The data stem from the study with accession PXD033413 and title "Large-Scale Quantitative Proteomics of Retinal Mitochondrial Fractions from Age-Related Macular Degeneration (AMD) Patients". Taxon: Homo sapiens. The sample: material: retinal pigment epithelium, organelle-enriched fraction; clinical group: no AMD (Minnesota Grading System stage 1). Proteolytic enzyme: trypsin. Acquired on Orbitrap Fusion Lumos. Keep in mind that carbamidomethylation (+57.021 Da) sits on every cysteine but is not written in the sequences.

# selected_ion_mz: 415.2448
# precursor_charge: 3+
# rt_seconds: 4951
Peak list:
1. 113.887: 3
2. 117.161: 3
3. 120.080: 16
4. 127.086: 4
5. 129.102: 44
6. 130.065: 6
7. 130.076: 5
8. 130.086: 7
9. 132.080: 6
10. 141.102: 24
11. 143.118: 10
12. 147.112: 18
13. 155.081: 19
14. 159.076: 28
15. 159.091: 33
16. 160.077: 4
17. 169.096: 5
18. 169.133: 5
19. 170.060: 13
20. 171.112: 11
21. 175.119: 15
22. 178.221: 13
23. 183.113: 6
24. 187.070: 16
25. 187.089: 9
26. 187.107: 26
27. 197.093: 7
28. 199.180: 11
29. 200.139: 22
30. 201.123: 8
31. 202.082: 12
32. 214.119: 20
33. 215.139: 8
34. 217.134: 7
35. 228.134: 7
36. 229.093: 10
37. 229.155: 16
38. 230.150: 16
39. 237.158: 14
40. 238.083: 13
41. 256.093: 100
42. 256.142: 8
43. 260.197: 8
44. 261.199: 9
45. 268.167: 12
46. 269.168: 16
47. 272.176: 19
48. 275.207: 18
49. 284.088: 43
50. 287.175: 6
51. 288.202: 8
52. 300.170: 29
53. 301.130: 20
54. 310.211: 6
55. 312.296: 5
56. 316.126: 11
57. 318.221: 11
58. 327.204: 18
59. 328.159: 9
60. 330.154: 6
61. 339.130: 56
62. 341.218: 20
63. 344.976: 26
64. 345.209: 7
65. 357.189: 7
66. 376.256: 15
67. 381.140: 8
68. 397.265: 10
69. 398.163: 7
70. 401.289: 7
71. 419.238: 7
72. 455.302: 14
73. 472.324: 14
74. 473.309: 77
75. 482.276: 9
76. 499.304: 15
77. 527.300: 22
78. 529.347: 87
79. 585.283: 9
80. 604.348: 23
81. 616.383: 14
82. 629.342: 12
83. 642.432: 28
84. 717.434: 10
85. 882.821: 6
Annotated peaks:
147.112 y1 +K
275.207 y2 +K
376.256 y3 +T
473.309 y4 +P
237.158 y4 2+
604.348 y5 +M
717.434 y6 +L
300.170 b2 +LW
527.300 b4 +NL
129.102 y1-H2O
130.086 y1-NH3
455.302 y4-H2O
272.176 a2
499.304 a4
327.204 int(PTK)
341.218 int(NLL)
159.091 imm. W
Candidates:
  LWNLLMPTKK - 0.99
Chemical formula: C59H98N14O13S
Calculated mass: 1242.7159 Da
Error: -2.6 ppm
Bond coverage: 7 of 9
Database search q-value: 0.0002
Taxon: Homo sapiens
Neutral mass: 1242.713 Da